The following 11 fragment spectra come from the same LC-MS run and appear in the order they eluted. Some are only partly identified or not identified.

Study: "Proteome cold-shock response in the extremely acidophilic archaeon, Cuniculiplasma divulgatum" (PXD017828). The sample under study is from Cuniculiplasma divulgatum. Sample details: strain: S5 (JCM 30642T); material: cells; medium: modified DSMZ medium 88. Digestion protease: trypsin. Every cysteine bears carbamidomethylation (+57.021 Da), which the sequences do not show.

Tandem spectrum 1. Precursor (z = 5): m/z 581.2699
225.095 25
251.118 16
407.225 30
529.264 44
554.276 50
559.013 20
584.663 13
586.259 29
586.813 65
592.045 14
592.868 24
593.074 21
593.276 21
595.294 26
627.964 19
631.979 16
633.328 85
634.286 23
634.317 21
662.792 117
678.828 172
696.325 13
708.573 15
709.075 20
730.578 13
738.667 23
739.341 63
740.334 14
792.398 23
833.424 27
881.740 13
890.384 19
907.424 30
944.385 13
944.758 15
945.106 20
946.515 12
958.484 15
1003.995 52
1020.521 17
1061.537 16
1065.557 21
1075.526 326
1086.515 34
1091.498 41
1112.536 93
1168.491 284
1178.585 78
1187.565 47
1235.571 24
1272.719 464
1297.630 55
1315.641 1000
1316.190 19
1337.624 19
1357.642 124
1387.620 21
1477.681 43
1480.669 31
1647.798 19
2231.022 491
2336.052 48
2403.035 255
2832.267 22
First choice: AGDQELHICACGLSGNKPYCDGSHKK - 0.60
Interpreted peaks: 739.341 -> y13++ | 1091.498 -> y9+ | 1315.641 -> y11-H2O+ | 1387.620 -> y24++ | 1477.681 -> y13+ | 1647.798 -> y15+

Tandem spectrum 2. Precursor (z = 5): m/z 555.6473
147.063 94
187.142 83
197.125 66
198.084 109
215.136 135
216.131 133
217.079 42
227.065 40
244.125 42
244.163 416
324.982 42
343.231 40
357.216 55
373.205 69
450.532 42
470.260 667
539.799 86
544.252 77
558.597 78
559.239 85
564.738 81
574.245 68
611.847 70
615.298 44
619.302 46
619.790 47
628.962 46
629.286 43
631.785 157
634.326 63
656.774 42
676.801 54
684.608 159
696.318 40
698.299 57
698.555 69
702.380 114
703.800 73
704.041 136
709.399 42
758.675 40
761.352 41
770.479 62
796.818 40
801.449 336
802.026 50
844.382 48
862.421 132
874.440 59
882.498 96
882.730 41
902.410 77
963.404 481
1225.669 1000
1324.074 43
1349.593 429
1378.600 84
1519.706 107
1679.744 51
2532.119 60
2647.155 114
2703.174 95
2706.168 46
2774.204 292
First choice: AGDQELHICACGLSGNKPYCDGSHK - 0.90
PTMs: only the fixed ones
Matched intensity: 24%
Cleavages seen: 10 of 24
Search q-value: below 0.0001
Interpreted peaks: 450.532 -> y12+++ | 631.785 -> y11++ | 656.774 -> b12++ | 758.675 -> y20+++ | 844.382 -> y22+++ | 882.730 -> y23+++ | 963.404 -> y8+ | 1349.593 -> y12+ | 1519.706 -> y14+ | 1679.744 -> y15+ | 2703.174 -> y24+ | 2774.204 -> prec+

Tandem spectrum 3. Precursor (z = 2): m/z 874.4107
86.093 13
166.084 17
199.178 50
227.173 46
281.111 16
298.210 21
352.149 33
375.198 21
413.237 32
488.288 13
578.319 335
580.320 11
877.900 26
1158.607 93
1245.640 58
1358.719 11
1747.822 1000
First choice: VGEGPFPTELSGTDADR - 0.60
Interpreted peaks: 1747.822 -> prec+

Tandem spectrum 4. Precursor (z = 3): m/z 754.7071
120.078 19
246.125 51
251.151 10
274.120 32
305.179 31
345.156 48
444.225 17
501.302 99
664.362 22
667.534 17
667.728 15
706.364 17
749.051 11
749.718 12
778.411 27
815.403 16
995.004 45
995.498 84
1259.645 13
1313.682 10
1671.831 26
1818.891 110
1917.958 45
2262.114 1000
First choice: CLAVFGDSVTTDHISPAGSISK - 0.60
Interpreted peaks: 246.125 -> a2+ | 274.120 -> b2+ | 345.156 -> b3+ | 444.225 -> b4+ | 995.004 -> y20++ | 995.498 -> y20++ isotope | 1313.682 -> y13+ | 1671.831 -> y17+ | 1818.891 -> y18+ | 1917.958 -> y19+ | 2262.114 -> prec+

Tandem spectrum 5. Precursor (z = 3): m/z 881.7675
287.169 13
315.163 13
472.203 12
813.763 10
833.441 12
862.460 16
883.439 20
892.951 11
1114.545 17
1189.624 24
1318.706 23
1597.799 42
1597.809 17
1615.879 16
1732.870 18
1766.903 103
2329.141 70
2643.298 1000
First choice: SAGVTSDSLDIPGIEVAEINESFHR - 0.60
Interpreted peaks: 287.169 -> a4+ | 315.163 -> b4+ | 1114.545 -> y20++ | 1597.799 -> y14+ | 2329.141 -> y21+ | 2643.298 -> prec+

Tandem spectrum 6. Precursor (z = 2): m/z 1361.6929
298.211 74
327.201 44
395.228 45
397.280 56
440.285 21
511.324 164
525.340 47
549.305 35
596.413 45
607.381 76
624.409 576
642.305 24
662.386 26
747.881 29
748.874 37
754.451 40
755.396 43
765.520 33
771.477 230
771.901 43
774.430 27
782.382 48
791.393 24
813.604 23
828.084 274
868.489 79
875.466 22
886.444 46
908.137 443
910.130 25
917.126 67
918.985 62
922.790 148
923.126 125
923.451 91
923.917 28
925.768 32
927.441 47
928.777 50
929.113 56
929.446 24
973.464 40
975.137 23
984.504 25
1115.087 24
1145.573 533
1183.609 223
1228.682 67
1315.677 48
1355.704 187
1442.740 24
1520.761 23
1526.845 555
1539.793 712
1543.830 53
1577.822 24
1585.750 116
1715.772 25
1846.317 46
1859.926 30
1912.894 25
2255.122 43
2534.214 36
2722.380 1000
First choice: VLNAEDIMSPIPSPLPEDLDVASATK - 0.90
PTMs: none
Matched intensity: 42%
Cleavages seen: 9 of 25
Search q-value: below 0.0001
Interpreted peaks: 327.201 -> b3+ | 395.228 -> SPIP internal | 642.305 -> b6+ | 755.396 -> b7+ | 875.466 -> y17++ | 886.444 -> b8+ | 918.985 -> y18++ | 973.464 -> b9+ | 984.504 -> y19++ | 1145.573 -> y11+ | 1183.609 -> b11+ | 1355.704 -> y13+ | 1442.740 -> y14+ | 1539.793 -> y15+ | 1577.822 -> b15+ | 2722.380 -> prec+

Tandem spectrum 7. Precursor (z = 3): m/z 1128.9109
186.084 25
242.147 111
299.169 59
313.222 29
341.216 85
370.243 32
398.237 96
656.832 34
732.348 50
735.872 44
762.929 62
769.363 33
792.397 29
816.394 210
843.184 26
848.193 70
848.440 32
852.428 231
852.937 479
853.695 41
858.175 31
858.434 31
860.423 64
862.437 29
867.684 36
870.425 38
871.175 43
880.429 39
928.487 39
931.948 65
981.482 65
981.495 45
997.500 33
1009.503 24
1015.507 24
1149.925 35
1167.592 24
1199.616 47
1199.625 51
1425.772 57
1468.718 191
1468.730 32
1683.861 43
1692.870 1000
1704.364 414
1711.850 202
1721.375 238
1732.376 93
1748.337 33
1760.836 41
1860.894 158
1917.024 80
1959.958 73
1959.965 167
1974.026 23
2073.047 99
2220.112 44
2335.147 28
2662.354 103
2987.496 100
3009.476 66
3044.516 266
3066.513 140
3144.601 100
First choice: GAIVGPDISQLNFIVTQYGPDPLEKPEETKE - 0.99
PTMs: none
Matched intensity: 47%
Cleavages seen: 16 of 30
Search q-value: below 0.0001
Interpreted peaks: 242.147 -> b3+ | 313.222 -> a4+ | 341.216 -> b4+ | 370.243 -> a5+ | 398.237 -> b5+ | 732.348 -> y6+ | 816.394 -> y14++ | 860.423 -> y7+ | 880.429 -> y15++ | 1167.592 -> y20++ | 1199.616 -> y10+ | 1425.772 -> b14+ | 1468.718 -> y13+ | 1692.870 -> prec++ | 1860.894 -> y16+ | 1917.024 -> b18+ | 1959.958 -> y17+ | 1974.026 -> b19+ | 2073.047 -> y18+ | 2220.112 -> y19+ | 2662.354 -> y23+ | 2987.496 -> y26+ | 3044.516 -> y27+

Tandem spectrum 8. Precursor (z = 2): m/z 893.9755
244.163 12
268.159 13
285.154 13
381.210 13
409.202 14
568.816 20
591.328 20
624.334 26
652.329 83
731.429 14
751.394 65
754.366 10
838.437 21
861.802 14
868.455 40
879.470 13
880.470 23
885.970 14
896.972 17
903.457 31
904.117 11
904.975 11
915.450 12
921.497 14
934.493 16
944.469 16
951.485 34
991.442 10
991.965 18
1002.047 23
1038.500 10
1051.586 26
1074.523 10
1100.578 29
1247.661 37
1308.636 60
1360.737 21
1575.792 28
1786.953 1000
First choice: EPSIIFIDEIDSIAPK - 0.90
PTMs: none
Matched intensity: 61%
Cleavages seen: 4 of 15
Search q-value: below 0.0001
Interpreted peaks: 244.163 -> y2+ | 409.202 -> b4-H2O+ | 624.334 -> y11++ | 1100.578 -> y10+ | 1247.661 -> y11+ | 1360.737 -> y12+ | 1786.953 -> prec+

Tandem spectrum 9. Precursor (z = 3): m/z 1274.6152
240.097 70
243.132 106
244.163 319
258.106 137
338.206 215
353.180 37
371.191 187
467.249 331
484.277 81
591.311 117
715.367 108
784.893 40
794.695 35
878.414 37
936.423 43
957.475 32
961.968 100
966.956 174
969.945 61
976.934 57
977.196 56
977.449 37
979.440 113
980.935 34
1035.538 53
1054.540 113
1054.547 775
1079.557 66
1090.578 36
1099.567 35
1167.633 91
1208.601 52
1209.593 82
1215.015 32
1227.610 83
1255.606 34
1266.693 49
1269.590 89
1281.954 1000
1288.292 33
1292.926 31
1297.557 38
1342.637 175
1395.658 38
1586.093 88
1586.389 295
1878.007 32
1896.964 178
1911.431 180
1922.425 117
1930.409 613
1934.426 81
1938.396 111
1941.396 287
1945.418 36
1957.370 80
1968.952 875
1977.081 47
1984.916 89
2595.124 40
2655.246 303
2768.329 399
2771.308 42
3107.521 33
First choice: NAQVLSVANNEAQLMDSETYETFVLPLEPDQIDK - 0.60
Interpreted peaks: 715.367 -> y6+ | 957.475 -> y8+ | 1054.540 -> y9+ | 1167.633 -> y10+ | 1266.693 -> y11+ | 1911.431 -> prec++ | 2655.246 -> b24+ | 2768.329 -> b25+ | 3107.521 -> b28+

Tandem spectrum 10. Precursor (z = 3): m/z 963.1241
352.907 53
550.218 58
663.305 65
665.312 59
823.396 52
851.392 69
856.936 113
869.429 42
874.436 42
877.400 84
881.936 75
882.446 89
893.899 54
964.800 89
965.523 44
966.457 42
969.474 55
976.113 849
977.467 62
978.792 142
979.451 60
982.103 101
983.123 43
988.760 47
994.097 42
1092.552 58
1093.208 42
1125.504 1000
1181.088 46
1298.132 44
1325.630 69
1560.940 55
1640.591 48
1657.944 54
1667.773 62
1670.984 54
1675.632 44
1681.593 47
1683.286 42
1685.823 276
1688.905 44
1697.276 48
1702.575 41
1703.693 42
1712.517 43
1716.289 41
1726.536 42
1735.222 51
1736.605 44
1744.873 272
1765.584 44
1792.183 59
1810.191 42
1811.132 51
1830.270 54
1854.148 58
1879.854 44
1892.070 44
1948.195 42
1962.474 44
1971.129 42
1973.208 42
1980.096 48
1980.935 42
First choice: DAEAYLGETISEAVITVPAYFDDNQR - 0.60
Interpreted peaks: 550.218 -> b5+ | 663.305 -> b6+ | 869.429 -> y15++ | 969.474 -> y17++ | 1125.504 -> y9+ | 1325.630 -> y11+ | 1744.873 -> b17-H2O+

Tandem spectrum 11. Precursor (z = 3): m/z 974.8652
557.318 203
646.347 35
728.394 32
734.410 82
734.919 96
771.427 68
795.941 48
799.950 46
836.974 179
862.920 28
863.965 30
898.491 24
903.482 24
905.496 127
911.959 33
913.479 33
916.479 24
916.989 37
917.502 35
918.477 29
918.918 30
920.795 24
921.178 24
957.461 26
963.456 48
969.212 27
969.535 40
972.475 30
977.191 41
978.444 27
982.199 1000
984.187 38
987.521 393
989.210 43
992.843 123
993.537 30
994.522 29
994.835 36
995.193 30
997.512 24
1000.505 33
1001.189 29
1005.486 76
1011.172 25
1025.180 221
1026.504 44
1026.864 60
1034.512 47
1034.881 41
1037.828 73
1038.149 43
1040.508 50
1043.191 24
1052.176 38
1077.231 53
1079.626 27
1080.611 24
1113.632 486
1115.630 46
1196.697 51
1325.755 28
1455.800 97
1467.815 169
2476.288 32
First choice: ALNGIDSLLSIVQMPSGIPVATVAINNSK - 0.60
Interpreted peaks: 557.318 -> y11++ | 646.347 -> y6+ | 728.394 -> y7-NH3+ | 734.410 -> y15++ | 863.965 -> y17++ | 913.479 -> y18++ | 917.502 -> y9+ | 969.212 -> prec-NH3+++ | 1079.626 -> b11-H2O+ | 1080.611 -> b11-NH3+ | 1113.632 -> y11+ | 1196.697 -> b12+ | 1455.800 -> b14+ | 1467.815 -> y15+